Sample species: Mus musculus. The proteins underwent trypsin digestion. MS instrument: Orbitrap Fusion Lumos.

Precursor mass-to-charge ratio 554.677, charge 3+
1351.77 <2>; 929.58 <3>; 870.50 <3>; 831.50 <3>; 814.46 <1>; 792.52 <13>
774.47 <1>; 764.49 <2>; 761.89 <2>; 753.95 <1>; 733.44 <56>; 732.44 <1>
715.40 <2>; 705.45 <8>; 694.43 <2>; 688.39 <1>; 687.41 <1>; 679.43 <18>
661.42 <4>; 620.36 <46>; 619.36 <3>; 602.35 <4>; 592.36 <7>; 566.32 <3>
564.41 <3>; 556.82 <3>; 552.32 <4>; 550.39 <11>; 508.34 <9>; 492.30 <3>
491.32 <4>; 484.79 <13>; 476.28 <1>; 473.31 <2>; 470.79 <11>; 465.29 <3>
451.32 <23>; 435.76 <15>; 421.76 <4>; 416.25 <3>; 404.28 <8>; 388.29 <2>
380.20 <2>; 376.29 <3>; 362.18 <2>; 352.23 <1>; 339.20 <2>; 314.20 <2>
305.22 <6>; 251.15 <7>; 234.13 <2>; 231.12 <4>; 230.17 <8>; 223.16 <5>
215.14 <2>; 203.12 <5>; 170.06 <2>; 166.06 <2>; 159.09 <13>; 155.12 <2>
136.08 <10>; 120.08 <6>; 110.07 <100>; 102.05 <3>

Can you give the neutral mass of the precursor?
1661.009 Da [(m/z − 1.00728) × 3].

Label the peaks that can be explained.
451.32 [y1 +K(tmtpro)] | 550.39 [y2 +V] | 679.43 [y3 +E] | 792.52 [y4 +L] | 929.58 [y5 +H] | 465.29 [y5(2+)] | 404.28 [b1 +(tmtpro)-V] | 491.32 [b2 +S] | 620.36 [b3 +E] | 733.44 [b4 +L] | 870.50 [b5 +H] | 435.76 [b5(2+)] | 492.30 [b6(2+) +L] | 556.82 [b7(2+) +E] | 661.42 [y3-H2O] | 473.31 [b2-H2O] | 602.35 [b3-H2O] | 376.29 [a1] | 592.36 [a3] | 705.45 [a4] | 223.16 [int LH-CO] | 251.15 [int LH] | 362.18 [int ELH-H2O] | 380.20 [int ELH] | 102.05 [E immonium] | 110.07 [H immonium] | 305.22 [intact tag]

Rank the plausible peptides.
(tmtpro)-VSELHLEVK(tmtpro) - firm, 99%